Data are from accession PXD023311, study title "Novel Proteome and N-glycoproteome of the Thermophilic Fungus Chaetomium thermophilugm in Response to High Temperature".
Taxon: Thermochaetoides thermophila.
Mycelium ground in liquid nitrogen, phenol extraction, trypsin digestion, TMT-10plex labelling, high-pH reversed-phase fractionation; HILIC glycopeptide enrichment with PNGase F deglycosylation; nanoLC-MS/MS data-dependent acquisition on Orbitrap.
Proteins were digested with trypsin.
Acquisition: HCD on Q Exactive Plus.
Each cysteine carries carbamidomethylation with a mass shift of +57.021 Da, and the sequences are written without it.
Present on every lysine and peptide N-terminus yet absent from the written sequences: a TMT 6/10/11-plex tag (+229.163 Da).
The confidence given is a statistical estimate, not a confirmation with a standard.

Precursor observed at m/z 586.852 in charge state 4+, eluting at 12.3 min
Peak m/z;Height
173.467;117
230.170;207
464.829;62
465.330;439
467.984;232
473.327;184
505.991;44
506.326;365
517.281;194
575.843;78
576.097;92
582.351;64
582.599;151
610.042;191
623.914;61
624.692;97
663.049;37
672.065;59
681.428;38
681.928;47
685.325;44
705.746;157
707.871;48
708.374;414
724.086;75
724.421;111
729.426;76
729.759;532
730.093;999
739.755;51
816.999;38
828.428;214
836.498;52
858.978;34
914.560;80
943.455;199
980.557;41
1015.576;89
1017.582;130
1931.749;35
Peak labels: y2 = 473.327; y4^2 = 465.330; y6^3 = 467.984; y7^3 = 506.326; y10^2 = 914.560; y10^3 = 610.042; y12^3 = 672.065; b3 = 517.281; b6 = 828.428; b7 = 943.455; b9^2 = 708.374; b11^3 = 624.692; parent-H2O^4 = 582.351; parent-NH3^4 = 582.599; tag ion = 230.170
Matches:
* TGEPVDDKDVKPK (near certain)
Modified residues: only the fixed ones | Molecular formula: C93[13C]16H182N20[15N]4O31 | Calculated monoisotopic mass: 2343.3821 Da | Explained intensity: 50% | Bond coverage: 6 of 12 | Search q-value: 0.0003 | Protein match: Fatty acid synthase subunit alpha (CTHT_0037740, G0S866) | Position in protein: 1050-1062 | Protein's organism: Chaetomium thermophilum | Order not fixed by the main ion series: G2-E3, P4-D6, K8-D9, V10-K11, P12-K13